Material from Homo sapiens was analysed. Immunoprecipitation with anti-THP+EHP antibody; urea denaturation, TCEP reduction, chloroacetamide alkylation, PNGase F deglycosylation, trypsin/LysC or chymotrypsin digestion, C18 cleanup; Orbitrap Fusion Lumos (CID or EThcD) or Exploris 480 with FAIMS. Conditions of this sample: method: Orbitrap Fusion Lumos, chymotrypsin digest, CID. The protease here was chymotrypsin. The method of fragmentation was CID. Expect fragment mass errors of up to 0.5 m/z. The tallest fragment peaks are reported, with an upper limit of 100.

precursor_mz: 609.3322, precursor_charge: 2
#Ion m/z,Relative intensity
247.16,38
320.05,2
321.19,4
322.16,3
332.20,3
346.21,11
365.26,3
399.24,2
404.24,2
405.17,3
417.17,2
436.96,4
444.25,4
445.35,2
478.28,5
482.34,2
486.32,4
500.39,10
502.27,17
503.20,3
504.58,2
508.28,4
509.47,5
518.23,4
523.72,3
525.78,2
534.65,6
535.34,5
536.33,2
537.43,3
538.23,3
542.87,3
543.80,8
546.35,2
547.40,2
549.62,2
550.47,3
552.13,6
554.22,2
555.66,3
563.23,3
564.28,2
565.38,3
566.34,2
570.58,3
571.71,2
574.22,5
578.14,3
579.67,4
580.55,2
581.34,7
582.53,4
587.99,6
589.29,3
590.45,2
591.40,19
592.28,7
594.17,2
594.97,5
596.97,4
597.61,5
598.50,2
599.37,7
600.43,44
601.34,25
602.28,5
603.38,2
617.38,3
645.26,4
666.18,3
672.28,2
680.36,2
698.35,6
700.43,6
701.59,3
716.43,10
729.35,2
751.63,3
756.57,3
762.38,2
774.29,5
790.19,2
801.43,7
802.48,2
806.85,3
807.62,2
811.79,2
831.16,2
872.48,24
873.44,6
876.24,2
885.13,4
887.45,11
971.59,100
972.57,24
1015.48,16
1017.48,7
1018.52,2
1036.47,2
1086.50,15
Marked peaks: 971.59 [b(9)] | 600.43 [precursor-H2O++] | 247.16 [y(2)] | 601.34 [y(5)] | 972.57 [b(9) 13C] | 872.48 [b(8)] | 502.27 [y(4)] | 346.21 [y(3)] | 716.43 [b(7)] | 599.37 [b(6)-H2O] | 801.43 [y(7)] | 1017.48 [y(9)] | 873.44 [b(8) 13C] | 700.43 [y(6)] | 698.35 [b(7)-H2O] | 602.28 [y(5) 13C] | 518.23 [b(5)] | 617.38 [b(6)] | 701.59 [y(6) 13C] | 503.20 [y(4) 13C] | 1018.52 [y(9) 13C] | 802.48 [y(7) 13C] | 399.24 [b(4)-H2O] | 417.17 [b(4)]
What it could be:
1. VTSETVVRVPM (very strong, 99%)
Monoisotopic mass: 1216.6486 Da | Intensity explained: 54% | Cleavages seen: 7 of 10 | Source protein: Plasma serine protease inhibitor (SERPINA5, P05154) | Position in protein: 225-235 | Observed mass: 1216.650 Da | Cleavage: one end was not made by the enzyme